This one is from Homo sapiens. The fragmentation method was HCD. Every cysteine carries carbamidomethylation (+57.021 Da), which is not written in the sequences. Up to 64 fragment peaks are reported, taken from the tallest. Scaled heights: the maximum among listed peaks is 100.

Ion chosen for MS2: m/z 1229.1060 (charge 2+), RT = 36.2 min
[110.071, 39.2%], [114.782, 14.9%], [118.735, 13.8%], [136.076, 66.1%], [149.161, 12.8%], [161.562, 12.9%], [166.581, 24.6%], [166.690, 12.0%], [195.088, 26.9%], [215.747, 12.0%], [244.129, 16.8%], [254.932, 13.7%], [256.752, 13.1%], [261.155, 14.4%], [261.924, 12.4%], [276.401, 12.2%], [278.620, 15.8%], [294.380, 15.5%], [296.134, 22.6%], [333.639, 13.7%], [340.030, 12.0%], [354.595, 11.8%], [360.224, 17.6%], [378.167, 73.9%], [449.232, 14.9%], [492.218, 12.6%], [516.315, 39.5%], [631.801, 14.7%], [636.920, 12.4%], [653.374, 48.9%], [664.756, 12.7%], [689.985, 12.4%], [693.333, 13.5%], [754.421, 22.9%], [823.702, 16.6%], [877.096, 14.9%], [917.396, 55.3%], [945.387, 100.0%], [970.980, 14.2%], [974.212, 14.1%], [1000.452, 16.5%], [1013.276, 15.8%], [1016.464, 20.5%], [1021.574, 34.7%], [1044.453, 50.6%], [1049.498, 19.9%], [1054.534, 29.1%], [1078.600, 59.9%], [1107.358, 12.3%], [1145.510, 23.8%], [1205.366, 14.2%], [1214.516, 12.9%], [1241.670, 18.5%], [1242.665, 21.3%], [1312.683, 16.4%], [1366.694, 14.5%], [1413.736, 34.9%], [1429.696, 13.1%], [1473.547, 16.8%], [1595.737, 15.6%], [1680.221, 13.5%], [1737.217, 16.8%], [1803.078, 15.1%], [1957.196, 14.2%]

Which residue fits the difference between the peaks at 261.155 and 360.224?
The match is valine (V): gap 99.069, residue mass 99.068.

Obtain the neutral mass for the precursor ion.
Multiplying (m/z − 1.00728) by 2 gives a neutral mass of 2456.197 Da.

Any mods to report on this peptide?
None.

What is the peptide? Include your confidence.
#1 VDYVNCGHVTAYGPGLTHGVVNK [near certain, 99%]

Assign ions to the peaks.
945.387 = b8, 378.167 = b3, 136.076 = Imm-Y, 1078.600 = y11, 917.396 = a8, 1044.453 = b9, 653.374 = y6, 516.315 = y5, 110.071 = Imm-H, 1413.736 = y14, 1021.574 = y10, 195.088 = internal GH, 1145.510 = b10, 754.421 = y7, 296.134 = internal THG, 1242.665 = y12 iso1, 1016.464 = a9, 1049.498 = b20^2, 1241.670 = y12, 360.224 = y3, 244.129 = y2-NH3, 1312.683 = y13, 261.155 = y2